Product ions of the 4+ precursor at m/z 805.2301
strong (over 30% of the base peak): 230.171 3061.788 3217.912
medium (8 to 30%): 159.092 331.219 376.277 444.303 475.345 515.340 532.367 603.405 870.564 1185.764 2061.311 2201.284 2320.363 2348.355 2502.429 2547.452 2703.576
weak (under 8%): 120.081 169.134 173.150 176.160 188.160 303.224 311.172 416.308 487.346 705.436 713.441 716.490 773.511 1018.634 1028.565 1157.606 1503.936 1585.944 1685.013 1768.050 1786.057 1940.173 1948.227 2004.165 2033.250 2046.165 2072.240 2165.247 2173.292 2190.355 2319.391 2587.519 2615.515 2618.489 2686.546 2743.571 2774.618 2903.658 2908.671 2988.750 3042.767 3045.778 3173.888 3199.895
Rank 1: [+229.1629]-TLAPTWEELSK[+229.1629]K[+229.1629]EFPGLAGVK[+229.1629]
Assignment confidence: very high
Alternative assignments: none in contention
PTMs: a TMT 6/10/11-plex tag on the N-terminus, a TMT 6/10/11-plex tag on K11, a TMT 6/10/11-plex tag on K12 and a TMT 6/10/11-plex tag on K21
Elemental formula: C139[13C]16H249N29[15N]4O39
Monoisotopic mass: 3216.8934 Da
Intensity explained: 72%
Backbone bonds with an ion: 18 of 20
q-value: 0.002
Source protein: Thioredoxin domain-containing protein 5 (TXNDC5, Q8NBS9)
Protein's organism: Homo sapiens
Peak annotations:
120.081 → imm F
159.092 → imm W
230.171 → whole tag
303.224 → a1
331.219 → b1
376.277 → y1
416.308 → a2
444.303 → b2
475.345 → y2
487.346 → a3
515.340 → b3
532.367 → y3
603.405 → y4
713.441 → b5
716.490 → y5
773.511 → y6
870.564 → y7
1028.565 → b7
1157.606 → b8
1503.936 → y10
1948.227 → y12
2061.311 → y13
2072.240 → b12
2173.292 → a13
2190.355 → y14
2201.284 → b13
2319.391 → y15
2320.363 → a14
2348.355 → b14
2502.429 → b16
2587.519 → a17
2615.515 → b17
2686.546 → b18
2703.576 → y18
2743.571 → b19
2774.618 → y19
3217.912 → precursor

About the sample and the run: The sample analysed here came from Homo sapiens. Recorded for this sample: strain: iPSC line with NKX2-1 GFP and SFTPC tdTomato reporters; material: iPSC-derived alveolar epithelial type 2 cells; genotype: doxycycline-inducible KRAS G12D in AAVS1; extract: whole proteome; tmt mix: doxycycline vs vehicle. The peptides result from digestion with trypsin. Note that the instrument was Q Exactive HF-X. Fragment peaks have been charge-reduced to 1+ wherever their charge could be determined.